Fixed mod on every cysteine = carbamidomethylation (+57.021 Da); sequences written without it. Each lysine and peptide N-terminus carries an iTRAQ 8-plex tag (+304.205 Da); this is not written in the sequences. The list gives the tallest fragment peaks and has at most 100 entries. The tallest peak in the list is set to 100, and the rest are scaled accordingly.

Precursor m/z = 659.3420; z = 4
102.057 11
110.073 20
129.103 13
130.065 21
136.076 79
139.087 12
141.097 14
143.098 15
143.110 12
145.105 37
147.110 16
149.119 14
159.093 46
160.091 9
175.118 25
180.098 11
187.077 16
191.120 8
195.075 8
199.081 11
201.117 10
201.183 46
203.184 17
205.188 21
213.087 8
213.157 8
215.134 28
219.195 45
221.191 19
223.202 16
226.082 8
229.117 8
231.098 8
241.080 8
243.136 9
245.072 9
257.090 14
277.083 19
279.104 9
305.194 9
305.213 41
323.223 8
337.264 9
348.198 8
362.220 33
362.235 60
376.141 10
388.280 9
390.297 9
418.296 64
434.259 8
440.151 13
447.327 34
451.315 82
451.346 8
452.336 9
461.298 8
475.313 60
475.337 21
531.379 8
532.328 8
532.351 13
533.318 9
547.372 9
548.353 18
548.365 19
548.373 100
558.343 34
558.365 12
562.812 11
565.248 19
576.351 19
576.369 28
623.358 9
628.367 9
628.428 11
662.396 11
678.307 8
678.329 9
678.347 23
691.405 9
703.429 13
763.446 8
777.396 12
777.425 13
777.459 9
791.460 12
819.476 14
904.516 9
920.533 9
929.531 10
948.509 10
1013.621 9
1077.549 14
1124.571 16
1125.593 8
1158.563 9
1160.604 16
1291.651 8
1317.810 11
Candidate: GITWGEETLM[+15.9949]EYLENPK
Reliability: 99%
Chemical formula: C104[13C]14H184N26[15N]2O37S
Cleavages seen: 9 of 16
Precursor neutral mass: 2633.339 Da
Stretches of unproven order: W4-G5, T8-L13, E14-N15
Fragment annotation:
102.06 → imm E
136.08 → imm Y
159.09 → imm W
305.21 → intact tag
362.24 → b1
440.15 → M[+15.9949]EY internal
447.33 → a2
451.32 → y1
475.31 → b2
548.37 → y2
558.37 → b3-H2O
576.37 → b3
791.46 → y4
819.48 → b5
948.51 → b6
1077.55 → b7
1160.60 → b8-H2O

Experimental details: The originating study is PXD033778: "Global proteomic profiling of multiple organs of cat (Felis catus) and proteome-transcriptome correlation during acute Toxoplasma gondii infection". The sample material stems from Felis catus. Conditions of this sample: time: 7 days post-infection. Digestion: trypsin. Recorded on TripleTOF 5600.